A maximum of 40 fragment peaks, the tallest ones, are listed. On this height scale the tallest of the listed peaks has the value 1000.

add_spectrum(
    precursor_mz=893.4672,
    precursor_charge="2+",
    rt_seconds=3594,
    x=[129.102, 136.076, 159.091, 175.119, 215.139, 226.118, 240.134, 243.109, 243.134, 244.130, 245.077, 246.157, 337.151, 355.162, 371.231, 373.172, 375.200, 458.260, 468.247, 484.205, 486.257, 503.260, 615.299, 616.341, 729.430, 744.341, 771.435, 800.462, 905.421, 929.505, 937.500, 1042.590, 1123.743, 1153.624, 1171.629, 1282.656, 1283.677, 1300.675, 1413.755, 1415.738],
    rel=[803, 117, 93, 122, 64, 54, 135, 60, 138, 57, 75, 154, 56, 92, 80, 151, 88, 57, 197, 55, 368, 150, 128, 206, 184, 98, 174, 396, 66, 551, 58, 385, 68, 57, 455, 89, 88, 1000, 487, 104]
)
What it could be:
1) DEKIEELEALLQEAR (confidence 99%)
Elemental formula: C76H128N20O29; Calculated mass: 1784.9156 Da; Error: +2.4 ppm; Explained intensity: 78%; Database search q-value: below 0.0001; Organism: Homo sapiens; Neutral mass: 1784.920 Da; Order not fixed by the main ion series: D1-E2
Peak annotations: 175.119 is y1; 246.157 is y2; 375.200 is y3; 503.260 is y4; 616.341 is y5; 729.430 is y6; 800.462 is y7; 929.505 is y8; 1042.590 is y9; 1171.629 is y10; 1300.675 is y11; 1413.755 is y12; 771.435 is y13 2+; 245.077 is b2; 373.172 is b3; 486.257 is b4; 615.299 is b5; 744.341 is b6; 1283.677 is b11; 1153.624 is y10-H2O; 1282.656 is y11-H2O; 355.162 is b3-H2O; 468.247 is b4-H2O; 458.260 is a4; 215.139 is int(IE-CO); 243.134 is int(IE); 371.231 is int(EKI)

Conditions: The sample under study is from Homo sapiens. Experimental condition: strain: HEK293T; material: cells; treatment: paclitaxel (mitotic arrest); time: mitosis; medium: DMEM with 10% fetal bovine serum; extract: anti-FLAG immunoprecipitation, in-gel digest. Digested with trypsin. Instrument: Q Exactive HF (fragmentation by HCD).